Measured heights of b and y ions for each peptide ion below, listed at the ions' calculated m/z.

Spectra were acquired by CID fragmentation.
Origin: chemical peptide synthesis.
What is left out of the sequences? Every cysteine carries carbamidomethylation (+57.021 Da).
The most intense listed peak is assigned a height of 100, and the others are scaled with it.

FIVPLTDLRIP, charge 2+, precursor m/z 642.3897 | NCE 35
• 229.155   3 (y_2)
• 261.160   29 (b_2)
• 360.228   34 (b_3)
• 385.256   1 (y_3)
• 457.281   12 (b_4)
• 462.779   77 (y_8^2+)
• 498.340   12 (y_4)
• 512.313   29 (y_9^2+)
• 528.316   10 (b_9^2+)
• 570.365   3 (b_5)
• 584.858   12 (b_10^2+)
• 613.367   8 (y_5)
• 671.413   2 (b_6)
• 714.414   5 (y_6)
• 827.499   27 (y_7)
• 924.551   100 (y_8)
• 1023.620   5 (y_9)
• 1055.625   3 (b_9)
• 1168.709   6 (b_10)

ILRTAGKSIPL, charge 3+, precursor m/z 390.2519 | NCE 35
• 132.102   1 (y_1)
• 227.175   5 (b_2)
• 229.155   29 (y_2)
• 242.666   2 (b_4^2+)
• 278.184   6 (b_5^2+)
• 343.216   9 (y_7^2+)
• 370.742   6 (b_7^2+)
• 383.277   3 (b_3)
• 414.259   1 (b_8^2+)
• 470.801   61 (b_9^2+)
• 471.790   60 (y_9^2+)
• 484.324   4 (b_4)
• 519.327   28 (b_10^2+)
• 528.332   100 (y_10^2+)
• 555.361   3 (b_5)
• 612.383   1 (b_6)
• 614.387   7 (y_6)
• 740.478   3 (b_7)
• 827.510   1 (b_8)

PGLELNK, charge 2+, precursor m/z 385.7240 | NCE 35
• 147.113   28 (y_1)
• 155.081   27 (b_2)
• 261.156   17 (y_2)
• 268.166   16 (b_3)
• 308.687   2 (y_5^2+)
• 337.198   3 (y_6^2+)
• 374.240   38 (y_3)
• 397.208   26 (b_4)
• 503.282   28 (y_4)
• 510.292   19 (b_5)
• 616.366   42 (y_5)
• 624.335   15 (b_6)
• 673.388   100 (y_6)

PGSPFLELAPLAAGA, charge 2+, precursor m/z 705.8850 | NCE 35
• 218.114   2 (y_3)
• 289.151   2 (y_4)
• 486.235   3 (b_5)
• 499.287   89 (y_6)
• 570.325   59 (y_7)
• 599.319   12 (b_6)
• 683.409   23 (y_8)
• 728.361   12 (b_7)
• 812.451   8 (y_9)
• 841.445   63 (b_8)
• 912.483   100 (b_9)
• 925.535   2 (y_10)
• 1122.619   6 (b_11)
• 1169.656   2 (y_12)
• 1193.656   11 (b_12)
• 1264.694   2 (b_13)

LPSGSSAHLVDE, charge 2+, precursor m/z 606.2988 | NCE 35
• 211.144   4 (b_2)
• 263.087   23 (y_2)
• 298.176   3 (b_3)
• 355.198   3 (b_4)
• 362.156   6 (y_3)
• 369.182   28 (b_8^2+)
• 425.725   38 (b_9^2+)
• 442.230   2 (b_5)
• 457.714   1 (y_9^2+)
• 475.240   50 (y_4)
• 501.230   3 (y_10^2+)
• 529.262   1 (b_6)
• 532.772   72 (b_11^2+)
• 549.757   100 (y_11^2+)
• 612.299   5 (y_5)
• 683.336   3 (y_6)
• 737.358   25 (b_8)
• 770.368   5 (y_7)
• 850.442   26 (b_9)
• 857.400   4 (y_8)
• 914.421   11 (y_9)
• 949.510   39 (b_10)
• 1001.453   30 (y_10)
• 1064.537   7 (b_11)
• 1098.506   5 (y_11)

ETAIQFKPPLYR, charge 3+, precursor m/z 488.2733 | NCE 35
• 323.190   31 (y_5^2+)
• 387.237   20 (y_6^2+)
• 460.771   47 (y_7^2+)
• 524.801   100 (y_8^2+)
• 548.319   7 (y_4)
• 581.343   7 (y_9^2+)
• 616.861   8 (y_10^2+)
• 645.372   16 (y_5)

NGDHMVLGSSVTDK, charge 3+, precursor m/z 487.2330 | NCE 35
• 147.113   2 (y_1)
• 212.582   5 (b_4^2+)
• 231.632   5 (y_4^2+)
• 262.140   5 (y_2)
• 275.148   5 (y_5^2+)
• 318.664   33 (y_6^2+)
• 327.637   19 (b_6^2+)
• 347.174   14 (y_7^2+)
• 363.187   21 (y_3)
• 384.179   52 (b_7^2+)
• 403.716   79 (y_8^2+)
• 412.690   17 (b_8^2+)
• 453.251   5 (y_9^2+)
• 456.206   21 (b_9^2+)
• 462.256   33 (y_4)
• 499.722   5 (b_10^2+)
• 549.288   38 (y_5)
• 555.198   5 (b_5)
• 587.300   2 (y_11^2+)
• 599.780   5 (b_12^2+)
• 636.320   38 (y_6)
• 644.814   10 (y_12^2+)
• 654.266   52 (b_6)
• 657.293   10 (b_13^2+)
• 673.324   19 (y_13^2+)
• 693.341   100 (y_7)
• 767.350   26 (b_7)
• 806.425   21 (y_8)
• 824.372   10 (b_8)

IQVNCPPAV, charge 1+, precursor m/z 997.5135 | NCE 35
• 286.176   2 (y_3)
• 383.229   100 (y_4)
• 455.261   1 (b_4)
• 543.260   22 (y_5)
• 615.292   13 (b_5)
• 657.302   10 (y_6)
• 712.345   8 (b_6)
• 756.371   14 (y_7)
• 809.397   1 (b_7)
• 880.435   28 (b_8)

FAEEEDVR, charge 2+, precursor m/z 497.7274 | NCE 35
• 175.119   8 (y_1)
• 219.113   37 (b_2)
• 259.632   2 (y_4^2+)
• 274.187   53 (y_2)
• 348.155   12 (b_3)
• 389.214   17 (y_3)
• 424.193   2 (y_7^2+)
• 477.198   10 (b_4)
• 518.257   20 (y_4)
• 606.241   3 (b_5)
• 647.299   37 (y_5)
• 721.268   36 (b_6)
• 776.342   100 (y_6)
• 820.336   3 (b_7)
• 847.379   14 (y_7)

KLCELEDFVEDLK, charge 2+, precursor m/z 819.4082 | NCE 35
• 242.186   4 (b_2)
• 260.197   19 (y_2)
• 375.224   13 (y_3)
• 375.705   2 (y_6^2+)
• 402.217   3 (b_3)
• 504.266   17 (y_4)
• 518.244   1 (b_8^2+)
• 531.260   7 (b_4)
• 567.779   3 (b_9^2+)
• 603.335   12 (y_5)
• 644.344   12 (b_5)
• 689.813   7 (b_11^2+)
• 698.819   8 (y_11^2+)
• 746.355   3 (b_12^2+)
• 750.403   59 (y_6)
• 755.361   11 (y_12^2+)
• 773.386   26 (b_6)
• 865.430   35 (y_7)
• 888.413   53 (b_7)
• 994.473   45 (y_8)
• 1035.482   22 (b_8)
• 1107.557   44 (y_9)
• 1134.550   31 (b_9)
• 1236.599   30 (y_10)
• 1263.593   23 (b_10)
• 1378.620   100 (b_11)
• 1396.630   55 (y_11)
• 1491.704   30 (b_12)
• 1509.714   38 (y_12)

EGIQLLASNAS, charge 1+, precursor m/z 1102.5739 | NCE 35
• 541.298   2 (b_5)
• 562.283   2 (y_6)
• 654.382   11 (b_6)
• 675.367   3 (y_7)
• 725.419   16 (b_7)
• 803.426   3 (y_8)
• 812.451   11 (b_8)
• 916.510   1 (y_9)
• 926.494   13 (b_9)
• 997.531   100 (b_10)

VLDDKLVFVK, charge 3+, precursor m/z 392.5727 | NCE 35
• 147.113   2 (y_1)
• 213.160   10 (b_2)
• 246.181   1 (y_2)
• 303.205   1 (y_5^2+)
• 328.187   6 (b_3)
• 367.252   3 (y_6^2+)
• 424.766   23 (y_7^2+)
• 482.279   100 (y_8^2+)
• 492.318   3 (y_4)
• 538.821   55 (y_9^2+)
• 571.309   2 (b_5)
• 605.402   2 (y_5)